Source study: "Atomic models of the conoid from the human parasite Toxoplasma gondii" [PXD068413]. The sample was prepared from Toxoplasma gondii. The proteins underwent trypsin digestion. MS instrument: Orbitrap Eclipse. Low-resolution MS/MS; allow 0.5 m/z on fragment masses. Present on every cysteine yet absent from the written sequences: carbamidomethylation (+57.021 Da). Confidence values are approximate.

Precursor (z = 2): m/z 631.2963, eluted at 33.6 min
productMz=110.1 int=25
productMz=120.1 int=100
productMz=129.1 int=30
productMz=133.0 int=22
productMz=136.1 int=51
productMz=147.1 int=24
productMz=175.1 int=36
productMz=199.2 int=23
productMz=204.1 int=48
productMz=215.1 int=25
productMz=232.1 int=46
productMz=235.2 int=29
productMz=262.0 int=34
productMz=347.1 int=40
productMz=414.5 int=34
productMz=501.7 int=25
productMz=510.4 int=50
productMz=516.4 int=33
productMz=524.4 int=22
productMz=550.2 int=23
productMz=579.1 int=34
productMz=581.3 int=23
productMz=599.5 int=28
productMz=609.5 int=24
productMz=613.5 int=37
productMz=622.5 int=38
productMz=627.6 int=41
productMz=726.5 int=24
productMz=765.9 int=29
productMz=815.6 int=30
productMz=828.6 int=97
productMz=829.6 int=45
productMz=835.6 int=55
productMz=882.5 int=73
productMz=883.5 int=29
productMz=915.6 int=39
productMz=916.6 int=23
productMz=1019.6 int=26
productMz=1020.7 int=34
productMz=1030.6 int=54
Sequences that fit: {"CADSPELSNLR": "90%"}
Error: +0.9 ppm | Matched intensity: 34% | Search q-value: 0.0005 | Protein: Glycerol-3-phosphate-acyltransferase (TGRH88_072770, A0A7J6K375) | Residues: 749-759
Assigned peaks:
m/z 133.0: a1+
m/z 175.1: y1+
m/z 204.1: a2+
m/z 215.1: b2-NH3+
m/z 232.1: b2+
m/z 347.1: b3+
m/z 622.5: prec-H2O++
m/z 828.6: y7+
m/z 829.6: y7+ M+1
m/z 915.6: y8+
m/z 916.6: y8+ M+1
m/z 1030.6: y9+